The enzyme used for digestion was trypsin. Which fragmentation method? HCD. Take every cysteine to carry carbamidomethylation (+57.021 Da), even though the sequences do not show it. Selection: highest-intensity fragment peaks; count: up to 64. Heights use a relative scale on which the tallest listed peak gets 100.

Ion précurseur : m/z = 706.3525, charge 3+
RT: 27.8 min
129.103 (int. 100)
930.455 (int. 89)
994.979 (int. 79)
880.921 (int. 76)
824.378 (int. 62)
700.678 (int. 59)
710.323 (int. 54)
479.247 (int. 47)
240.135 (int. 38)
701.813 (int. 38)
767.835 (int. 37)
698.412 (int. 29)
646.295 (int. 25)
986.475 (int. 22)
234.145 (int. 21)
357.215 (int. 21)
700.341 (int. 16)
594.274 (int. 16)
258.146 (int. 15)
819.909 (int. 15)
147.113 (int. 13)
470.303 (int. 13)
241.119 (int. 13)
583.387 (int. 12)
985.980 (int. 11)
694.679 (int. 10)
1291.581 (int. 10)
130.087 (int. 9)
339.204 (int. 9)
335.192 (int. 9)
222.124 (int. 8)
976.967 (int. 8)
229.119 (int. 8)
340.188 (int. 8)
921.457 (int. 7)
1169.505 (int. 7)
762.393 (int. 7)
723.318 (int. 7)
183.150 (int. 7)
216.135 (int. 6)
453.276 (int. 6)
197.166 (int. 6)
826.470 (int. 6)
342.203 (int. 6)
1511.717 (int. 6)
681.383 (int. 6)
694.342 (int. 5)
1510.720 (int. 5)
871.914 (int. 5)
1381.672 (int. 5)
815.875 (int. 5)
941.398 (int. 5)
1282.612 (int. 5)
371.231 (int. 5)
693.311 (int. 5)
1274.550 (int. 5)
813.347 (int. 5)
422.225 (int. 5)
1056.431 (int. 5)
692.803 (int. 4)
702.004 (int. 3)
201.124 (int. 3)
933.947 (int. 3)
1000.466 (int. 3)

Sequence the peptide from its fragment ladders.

The 3+ precursor ion, m/z 706.3525, has neutral mass 2116.036 Da.

y ions: C-terminus first, starting mass water plus a proton (19.018):
y1 147.113: +128.095 = K
y2 234.145: +87.032 = S
y3 335.192: +101.047 = T
y4 422.225: +87.033 = S
y5 479.247: +57.022 = G
y6 594.274: +115.027 = a mass that would fit D
y7 723.318: +129.044 = E
y ion 1291.581: +568.263 = a gap of unknown composition
Last y -> MH+ (whole peptide): 825.46 = a gap of unknown composition

From the N-terminus, the b series, with one proton (1.007) as its origin:
b2 258.146: +257.139 = possibly E + K, or R + T
b3 357.215: +99.069 = V
b4 470.303: +113.088 = L/I
b5 583.387: +113.084 = L/I
b6 698.412: +115.025 = D
b7 826.470: +128.058 = Q

Combined: <257.139>VLLDQ<568.263>E<115.027>GSTSK. These steps give only the mass of each gap. I and L are not distinguished.

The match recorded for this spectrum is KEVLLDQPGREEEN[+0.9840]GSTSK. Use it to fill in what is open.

257.139: KE, 257.138 by calculation
568.263: PGREE, 568.261 by calculation
115.027: N[+0.9840], 115.027 by calculation
The peptide's calculated mass is 2116.028 Da.

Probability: 99%
Matched peaks:
mz,ion
129.103,y1-H2O
130.087,y1-NH3
147.113,y1
201.124,int(EV-CO)
216.135,y2-H2O
229.119,int(EV)
234.145,y2
240.135,b2-H2O
241.119,b2-NH3
258.146,b2
335.192,y3
339.204,b3-H2O
340.188,b3-NH3
342.203,int(EVL)
357.215,b3
422.225,y4
453.276,b4-NH3
470.303,b4
479.247,y5
583.387,b5
594.274,y6
646.295,y12^2
681.383,b6-NH3
698.412,b6
700.678,precursor-NH3^3
701.813,y13-NH3^2
710.323,y13^2
723.318,y7
762.393,b13^2
767.835,y14^2
819.909,b14^2
824.378,y15^2
826.470,b7
871.914,y16-H2O^2
880.921,y16^2
921.457,y17-H2O^2
930.455,y17^2
933.947,b17-NH3^2
976.967,b18-H2O^2
985.980,b18^2
986.475,b18^2 isotope
994.979,y18^2
1274.550,y12-NH3
1291.581,y12